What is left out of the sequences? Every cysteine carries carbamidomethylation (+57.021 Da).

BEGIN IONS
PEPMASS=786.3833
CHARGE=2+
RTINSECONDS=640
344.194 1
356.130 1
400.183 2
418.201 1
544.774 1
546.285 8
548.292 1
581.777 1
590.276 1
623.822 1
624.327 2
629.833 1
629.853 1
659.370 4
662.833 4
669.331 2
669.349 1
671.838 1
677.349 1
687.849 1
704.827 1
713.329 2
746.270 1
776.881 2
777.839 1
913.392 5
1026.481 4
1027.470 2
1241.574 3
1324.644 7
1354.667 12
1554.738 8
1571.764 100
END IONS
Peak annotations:
* 546.285 = y5
* 659.370 = y6 +L
* 677.349 = y12++
* 913.392 = b8
* 1026.481 = b9 +L
* 713.329 = b13++
* 344.194 = y3-H2O
* 704.827 = b13-NH3++
* 1571.764 = parent
Possible peptides:
  SMHATRNDLPSNTK (90%)
Modified residues: none
Chemical formula: C63H106N22O23S
Theoretical neutral mass: 1570.7522 Da
Mass error: -0.1 ppm
Matched intensity: 67%
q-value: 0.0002
Order not shown by the fragments: S1-M2, H3-D8, P10-T13

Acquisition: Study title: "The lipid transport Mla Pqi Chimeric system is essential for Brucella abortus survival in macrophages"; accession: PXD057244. The sample was sourced from Brucella abortus. Recorded for this sample: material: cell lysate; extract: Strep-tag affinity pull-down of MpcA (MagStrep XT beads). Protease for the digest: trypsin. MS/MS acquired on timsTOF Pro.